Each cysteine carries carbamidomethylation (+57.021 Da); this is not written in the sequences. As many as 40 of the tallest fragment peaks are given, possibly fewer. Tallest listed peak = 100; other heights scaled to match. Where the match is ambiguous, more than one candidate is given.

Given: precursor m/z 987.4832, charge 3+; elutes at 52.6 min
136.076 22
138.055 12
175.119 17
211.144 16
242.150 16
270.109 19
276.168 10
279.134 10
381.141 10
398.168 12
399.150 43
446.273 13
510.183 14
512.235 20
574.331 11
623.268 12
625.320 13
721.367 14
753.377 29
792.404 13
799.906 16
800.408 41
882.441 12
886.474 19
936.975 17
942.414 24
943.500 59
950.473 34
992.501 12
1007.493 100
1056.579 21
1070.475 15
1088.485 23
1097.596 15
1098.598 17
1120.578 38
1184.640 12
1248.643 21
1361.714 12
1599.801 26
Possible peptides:
- GAASEQSETVQPGDEILQLGGTAM[Oxidation]QGLTR (highly likely, 90%)
Modified residues: oxidation on M24 | Formula: C121H202N36O48S | Mass error: +2.9 ppm | Bond coverage: 12 of 28 | Source protein: Pro-interleukin-16 (IL16, Q14005) | Observed mass: 2959.428 Da | Residues the ladder does not order: G1-Q11, P12-I16, G21-T22, G26-L27
Assignments: y1 (175.119); internal LQ (242.150); internal PGD (270.109); y2 (276.168); b5-H2O (398.168); internal PGDE (399.150); y4 (446.273); internal PGDEI (512.235); y5 (574.331); internal PGDEIL (625.320); y6 (721.367); y7 (792.404); y9-CH4SO (886.474); y18²⁺ (936.975); b10-H2O (942.414); y10-CH4SO (943.500); y9 (950.473); y19-NH3²⁺ (992.501); y10 (1007.493); y11-CH4SO (1056.579); b11-H2O (1070.475); b11 (1088.485); y11 (1120.578); y12-CH4SO (1184.640); y12 (1248.643); y13 (1361.714)

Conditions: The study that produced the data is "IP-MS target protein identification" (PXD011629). Conditions of this sample: material: SDS-PAGE gel band of immunoprecipitate; treatment: immunoprecipitation with monoclonal antibody; extract: antibody pull-down, in-gel digest. Digestion was done with trypsin. Fragmentation mode: HCD.